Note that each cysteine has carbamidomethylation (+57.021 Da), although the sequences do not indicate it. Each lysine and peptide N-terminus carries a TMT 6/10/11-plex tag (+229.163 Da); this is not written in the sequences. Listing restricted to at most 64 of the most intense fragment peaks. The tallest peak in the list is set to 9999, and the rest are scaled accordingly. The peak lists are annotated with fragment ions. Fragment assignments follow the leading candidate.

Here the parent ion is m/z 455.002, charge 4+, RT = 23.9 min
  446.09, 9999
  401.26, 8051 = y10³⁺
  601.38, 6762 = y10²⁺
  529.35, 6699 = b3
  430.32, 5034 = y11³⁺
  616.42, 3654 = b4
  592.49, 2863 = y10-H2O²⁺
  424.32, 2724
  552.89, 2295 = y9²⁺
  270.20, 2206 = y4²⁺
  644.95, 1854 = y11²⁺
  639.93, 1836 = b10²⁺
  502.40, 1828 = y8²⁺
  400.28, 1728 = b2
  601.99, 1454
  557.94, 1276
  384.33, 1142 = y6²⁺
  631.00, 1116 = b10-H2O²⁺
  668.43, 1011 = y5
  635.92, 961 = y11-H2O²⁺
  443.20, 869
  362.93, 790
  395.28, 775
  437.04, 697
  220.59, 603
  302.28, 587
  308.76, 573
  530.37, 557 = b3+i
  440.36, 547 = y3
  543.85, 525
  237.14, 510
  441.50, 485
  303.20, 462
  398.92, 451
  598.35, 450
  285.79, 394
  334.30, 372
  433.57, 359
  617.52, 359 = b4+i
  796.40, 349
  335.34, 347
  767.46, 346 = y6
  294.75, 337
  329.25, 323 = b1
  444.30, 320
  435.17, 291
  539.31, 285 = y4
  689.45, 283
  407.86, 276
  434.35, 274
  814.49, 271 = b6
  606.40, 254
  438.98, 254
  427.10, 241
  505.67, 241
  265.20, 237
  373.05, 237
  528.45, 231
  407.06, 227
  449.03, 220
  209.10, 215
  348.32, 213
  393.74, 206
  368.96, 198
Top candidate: VAESPTVHVEVHQR, probability 99%
Mods: only the fixed ones
Formula: C76[13C]4H130N23[15N]O24
Share of listed intensity explained: 63%
Protein: Pachytene checkpoint protein 2 homolog (TRIP13, Q15645)
Location: 15-28
Organism: Homo sapiens
Measured neutral mass: 1815.979 Da
Peptide ends: one end was not made by the enzyme

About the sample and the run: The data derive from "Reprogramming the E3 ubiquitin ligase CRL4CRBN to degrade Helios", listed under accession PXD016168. The sample was sourced from Homo sapiens. Conditions of this sample: run type: fraction series; strain: Jurkat; material: cells; health: T-cell acute lymphoblastic leukemia cell line; time: 4 hours; tmt channels: vehicle (DMSO) x3, ALV1 1 µM, ALV2 1 µM; fraction: 17. Proteolytic enzyme: trypsin. Instrument: Orbitrap Fusion Lumos, CID. Expect fragment mass errors of up to 0.5 m/z.